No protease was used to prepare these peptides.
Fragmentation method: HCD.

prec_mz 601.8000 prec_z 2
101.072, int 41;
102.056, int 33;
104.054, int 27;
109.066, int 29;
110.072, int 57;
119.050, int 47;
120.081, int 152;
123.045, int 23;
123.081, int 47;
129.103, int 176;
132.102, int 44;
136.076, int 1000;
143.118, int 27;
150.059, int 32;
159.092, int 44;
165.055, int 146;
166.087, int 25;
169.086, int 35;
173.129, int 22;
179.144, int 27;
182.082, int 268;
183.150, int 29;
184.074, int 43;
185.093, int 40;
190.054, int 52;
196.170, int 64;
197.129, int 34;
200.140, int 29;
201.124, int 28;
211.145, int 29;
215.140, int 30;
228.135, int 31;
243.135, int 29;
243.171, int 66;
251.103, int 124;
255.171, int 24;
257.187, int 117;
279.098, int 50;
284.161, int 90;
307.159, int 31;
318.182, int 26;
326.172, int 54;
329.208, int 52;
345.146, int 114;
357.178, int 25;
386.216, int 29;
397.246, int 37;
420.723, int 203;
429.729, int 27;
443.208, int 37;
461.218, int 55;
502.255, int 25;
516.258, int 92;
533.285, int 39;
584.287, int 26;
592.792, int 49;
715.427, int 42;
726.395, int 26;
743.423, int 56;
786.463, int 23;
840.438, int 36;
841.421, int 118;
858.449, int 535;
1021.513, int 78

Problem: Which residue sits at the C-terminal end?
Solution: That is tyrosine (Y).

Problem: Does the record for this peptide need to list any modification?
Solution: Modifications to report: none.

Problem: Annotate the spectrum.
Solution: y1 +Y = 182.08, y2 +Y = 345.15, b3 +QTR = 386.22, b4 +F = 533.29, b6 +PL = 743.42, b7 +D = 858.45, b7(2+) = 429.73, b8 +Y = 1021.51, b4-NH3 = 516.26, b5-NH3(2+) = 307.16, b6-NH3 = 726.40, b7-H2O = 840.44, b7-NH3 = 841.42, b7-H2O(2+) = 420.72, b8-H2O(2+) = 502.26, a1 = 101.07, a6 = 715.43, parent-H2O(2+) = 592.79, PL-CO internal = 183.15, PL internal = 211.15, DY-CO internal = 251.10, DY internal = 279.10, PLD internal = 326.17, immonium F = 120.08, immonium Y = 136.08

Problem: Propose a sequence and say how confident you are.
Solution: QTRFPLDYY
Match confidence: 99%

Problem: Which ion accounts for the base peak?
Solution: m/z: 136.076 | Ion: immonium Y | Description: the immonium ion of tyrosine

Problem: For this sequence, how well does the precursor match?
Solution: +7.2 ppm, based on a calculated m/z of 601.7957.

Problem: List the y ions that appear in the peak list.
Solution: y1 and y2.

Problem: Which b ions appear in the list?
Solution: b3, b4, b6, b7 and b8.